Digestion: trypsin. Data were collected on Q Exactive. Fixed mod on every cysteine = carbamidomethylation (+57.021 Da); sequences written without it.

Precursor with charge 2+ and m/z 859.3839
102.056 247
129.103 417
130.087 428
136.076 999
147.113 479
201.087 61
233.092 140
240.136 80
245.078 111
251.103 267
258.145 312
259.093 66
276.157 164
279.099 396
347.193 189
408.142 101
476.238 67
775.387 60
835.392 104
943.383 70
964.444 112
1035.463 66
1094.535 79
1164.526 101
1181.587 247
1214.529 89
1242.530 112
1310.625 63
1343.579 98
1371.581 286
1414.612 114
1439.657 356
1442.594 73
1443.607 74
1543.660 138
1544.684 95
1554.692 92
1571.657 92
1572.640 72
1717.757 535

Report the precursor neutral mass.
From (m/z − 1.00728) × 2 we get 1716.753 Da.

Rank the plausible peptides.
YDEESYRLGEEAEK (firm)

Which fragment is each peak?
[(102.056, "immonium E"), (129.103, "y1-H2O"), (130.087, "y1-NH3"), (136.076, "immonium Y"), (147.113, "y1"), (201.087, "int(EA)"), (245.078, "int(DE)"), (251.103, "a2"), (258.145, "y2-H2O"), (259.093, "int(EE)"), (276.157, "y2"), (279.099, "b2"), (347.193, "y3"), (408.142, "b3"), (476.238, "y4"), (775.387, "y7"), (943.383, "b7"), (1181.587, "y10"), (1214.529, "a10"), (1242.530, "b10"), (1310.625, "y11"), (1343.579, "a11"), (1371.581, "b11"), (1414.612, "a12"), (1439.657, "y12"), (1442.594, "b12"), (1443.607, "b12 iso1"), (1543.660, "a13"), (1554.692, "y13"), (1571.657, "b13"), (1717.757, "precursor")]

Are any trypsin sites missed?
1 skipped, after R7.

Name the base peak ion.
mz=136.076; ion=immonium Y; description=the immonium ion of tyrosine

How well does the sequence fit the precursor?
Theory gives m/z 859.3812; the error is then +3.1 ppm.